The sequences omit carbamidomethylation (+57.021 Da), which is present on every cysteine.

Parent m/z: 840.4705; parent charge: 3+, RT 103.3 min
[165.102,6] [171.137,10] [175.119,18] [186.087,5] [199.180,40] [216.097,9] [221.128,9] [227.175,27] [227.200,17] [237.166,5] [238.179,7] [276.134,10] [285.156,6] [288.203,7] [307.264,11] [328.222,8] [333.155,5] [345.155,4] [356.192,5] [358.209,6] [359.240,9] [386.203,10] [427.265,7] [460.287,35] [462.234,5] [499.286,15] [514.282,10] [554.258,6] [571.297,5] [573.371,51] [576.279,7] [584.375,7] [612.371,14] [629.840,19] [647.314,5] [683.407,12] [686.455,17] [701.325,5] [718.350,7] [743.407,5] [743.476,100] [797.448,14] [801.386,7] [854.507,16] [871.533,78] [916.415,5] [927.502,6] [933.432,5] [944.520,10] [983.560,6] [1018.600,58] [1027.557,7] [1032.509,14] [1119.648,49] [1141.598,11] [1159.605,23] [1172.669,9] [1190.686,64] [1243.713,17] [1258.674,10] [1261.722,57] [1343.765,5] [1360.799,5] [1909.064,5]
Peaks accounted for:
mz,ion
175.119,y1 +R
288.203,y2 +L
359.240,y3 +A
460.287,y4 +T
573.371,y5 +I
686.455,y6 +I
743.476,y7 +G
871.533,y8 +Q
1018.600,y9 +F
1119.648,y10 +T
1190.686,y11 +A
1261.722,y12 +A
1360.799,y13 +V
227.175,b2 +LI
328.222,b3 +T
499.286,b6 +GGG
612.371,b7 +I
683.407,b8 +A
797.448,b9 +N
944.520,b10 +F
1159.605,b12 +TN
1258.674,b13 +V
854.507,y8-17
427.265,y8-18^2
1172.669,y11-18
1243.713,y12-18
1343.765,y13-17
1027.557,b11-18
1141.598,b12-18
199.180,a2
584.375,a7
186.087,int AN
216.097,int TN
276.134,int FQ
285.156,int NVA
333.155,int ANF
356.192,int GIAN
386.203,int TNVA
462.234,int FTNV
Candidate sequences: {"LITGGGIANFTNVAATFQGIITALR": 0.99}
Monoisotopic mass: 2518.3908 Da
Matched intensity: 82%
Backbone bonds with an ion: 20 of 24
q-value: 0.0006
Observed mass: 2518.390 Da
Termini: one end was not made by the enzyme

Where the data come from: Sample organism: Drosophila melanogaster. Sample conditions: material: ovary; extract: streptavidin-enriched biotinylated peptides. The peptides result from digestion with trypsin. Instrument: Orbitrap Eclipse, HCD.